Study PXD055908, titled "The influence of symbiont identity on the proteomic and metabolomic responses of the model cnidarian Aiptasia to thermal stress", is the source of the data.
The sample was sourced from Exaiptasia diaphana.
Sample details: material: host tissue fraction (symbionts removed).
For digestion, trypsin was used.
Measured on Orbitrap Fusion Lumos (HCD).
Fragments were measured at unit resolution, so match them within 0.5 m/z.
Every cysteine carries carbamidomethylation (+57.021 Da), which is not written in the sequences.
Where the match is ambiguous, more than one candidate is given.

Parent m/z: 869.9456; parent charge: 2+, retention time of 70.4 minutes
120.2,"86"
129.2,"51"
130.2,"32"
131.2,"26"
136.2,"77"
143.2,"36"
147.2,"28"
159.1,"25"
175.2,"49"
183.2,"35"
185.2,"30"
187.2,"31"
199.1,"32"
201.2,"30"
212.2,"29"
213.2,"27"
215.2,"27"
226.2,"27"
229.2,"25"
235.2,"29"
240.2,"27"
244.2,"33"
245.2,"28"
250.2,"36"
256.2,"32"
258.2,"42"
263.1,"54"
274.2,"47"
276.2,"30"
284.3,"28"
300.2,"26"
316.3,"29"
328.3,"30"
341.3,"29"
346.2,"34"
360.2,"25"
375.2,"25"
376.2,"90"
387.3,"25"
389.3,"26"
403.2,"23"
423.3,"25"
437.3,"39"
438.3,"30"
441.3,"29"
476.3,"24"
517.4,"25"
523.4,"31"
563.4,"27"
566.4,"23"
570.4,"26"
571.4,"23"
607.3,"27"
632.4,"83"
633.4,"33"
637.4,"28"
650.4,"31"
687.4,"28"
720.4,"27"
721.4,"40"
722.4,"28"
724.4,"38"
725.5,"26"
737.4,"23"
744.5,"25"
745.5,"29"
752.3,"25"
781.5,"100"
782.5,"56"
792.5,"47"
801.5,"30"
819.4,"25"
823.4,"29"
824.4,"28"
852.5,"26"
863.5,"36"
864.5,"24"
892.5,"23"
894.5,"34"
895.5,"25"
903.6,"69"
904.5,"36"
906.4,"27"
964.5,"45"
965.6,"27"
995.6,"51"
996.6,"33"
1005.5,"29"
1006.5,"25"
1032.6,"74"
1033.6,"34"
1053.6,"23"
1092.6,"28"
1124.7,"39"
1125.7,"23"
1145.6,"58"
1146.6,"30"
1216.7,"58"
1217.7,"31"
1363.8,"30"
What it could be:
1. M[Oxidation]DLFALEGTIPVNFR	0.99
Formula: C79H123N19O23S
Calculated monoisotopic mass: 1737.8760 Da
Matched intensity: 26%
Measured neutral mass: 1737.877 Da
Annotation: 120.2 [imm(F)]; 175.2 [y1]; 235.2 [a2]; 263.1 [b2]; 376.2 [b3]; 523.4 [b4]; 566.4 [a5]; 632.4 [y5]; 633.4 [y5 isotope]; 745.5 [y6]; 903.6 [y8]; 904.5 [y8 isotope]; 1032.6 [y9]; 1033.6 [y9 isotope]; 1145.6 [y10]; 1146.6 [y10 isotope]; 1216.7 [y11]; 1217.7 [y11 isotope]; 1363.8 [y12]